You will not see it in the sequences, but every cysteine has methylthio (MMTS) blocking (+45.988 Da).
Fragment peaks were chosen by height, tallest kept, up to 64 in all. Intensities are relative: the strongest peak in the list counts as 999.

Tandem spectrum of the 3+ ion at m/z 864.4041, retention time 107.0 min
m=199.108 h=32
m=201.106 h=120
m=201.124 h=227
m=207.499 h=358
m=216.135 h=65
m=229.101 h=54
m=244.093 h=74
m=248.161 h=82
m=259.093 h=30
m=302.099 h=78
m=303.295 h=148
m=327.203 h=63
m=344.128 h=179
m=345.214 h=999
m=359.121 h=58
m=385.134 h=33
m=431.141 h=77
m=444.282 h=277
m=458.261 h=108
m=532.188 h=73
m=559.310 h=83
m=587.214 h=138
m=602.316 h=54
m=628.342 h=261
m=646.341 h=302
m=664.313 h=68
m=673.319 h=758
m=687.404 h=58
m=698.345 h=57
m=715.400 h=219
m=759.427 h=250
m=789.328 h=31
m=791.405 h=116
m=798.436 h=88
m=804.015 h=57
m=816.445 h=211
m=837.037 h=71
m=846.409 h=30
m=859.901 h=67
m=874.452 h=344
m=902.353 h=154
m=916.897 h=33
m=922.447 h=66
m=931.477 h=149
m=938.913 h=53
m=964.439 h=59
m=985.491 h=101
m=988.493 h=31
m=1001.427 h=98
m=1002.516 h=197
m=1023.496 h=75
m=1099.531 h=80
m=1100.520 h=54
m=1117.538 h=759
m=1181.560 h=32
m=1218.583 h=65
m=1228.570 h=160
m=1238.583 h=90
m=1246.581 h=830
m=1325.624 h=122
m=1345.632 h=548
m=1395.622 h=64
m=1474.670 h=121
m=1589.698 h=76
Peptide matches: {"SKLESGLTN[Deamidated]GEEPMDQDLSDVPTK": "99%"}
Modifications: deamidation on N9 | Precursor mass error: -2.0 ppm | Explained intensity: 82% | Bond coverage: 18 of 23 | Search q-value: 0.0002 | From protein: Cleavage and polyadenylation specificity factor subunit 2 (Cpsf2, O35218) | Position in protein: 498-521 | Species: Mus musculus | Measured neutral mass: 2590.190 Da
Ion assignments: {"199.108": "b2-NH3", "201.106": "int. PM-CO", "201.124": "int. LS", "216.135": "b2", "229.101": "int. PM", "244.093": "int. DQ", "248.161": "y2", "259.093": "int. EE", "302.099": "int. N[Deamidated]GE", "327.203": "y3-H2O", "344.128": "int. PMD", "345.214": "y3", "359.121": "int. DQD", "431.141": "int. N[Deamidated]GEE", "444.282": "y4", "458.261": "b4", "559.310": "y5", "587.214": "int. PMDQD", "602.316": "b6", "646.341": "y6", "664.313": "y12-H2O^2", "673.319": "y12^2", "687.404": "a7", "715.400": "b7", "759.427": "y7", "798.436": "b8-H2O", "816.445": "b8", "874.452": "y8", "916.897": "b17^2", "931.477": "b9", "938.913": "y17^2", "964.439": "b18-H2O^2", "985.491": "y9-NH3", "988.493": "b10", "1002.516": "y9", "1099.531": "b11-H2O", "1100.520": "b11-NH3", "1117.538": "b11", "1218.583": "a12", "1228.570": "b12-H2O", "1246.581": "b12", "1325.624": "b13-H2O", "1345.632": "y12", "1474.670": "b14", "1589.698": "b15"}

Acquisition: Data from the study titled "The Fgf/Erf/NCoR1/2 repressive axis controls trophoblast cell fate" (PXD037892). Species: Mus musculus. Sample details: strain: TSGFP trophoblast stem cell line; material: trophoblast stem cells; genotype: Tbl1x-3xFlag overexpression; treatment: PD0325901; dose: 3 µM; extract: anti-FLAG co-immunoprecipitation of nuclear extract, on-bead digest; method: Q Exactive HF. Protease: trypsin. The fragments were produced by HCD.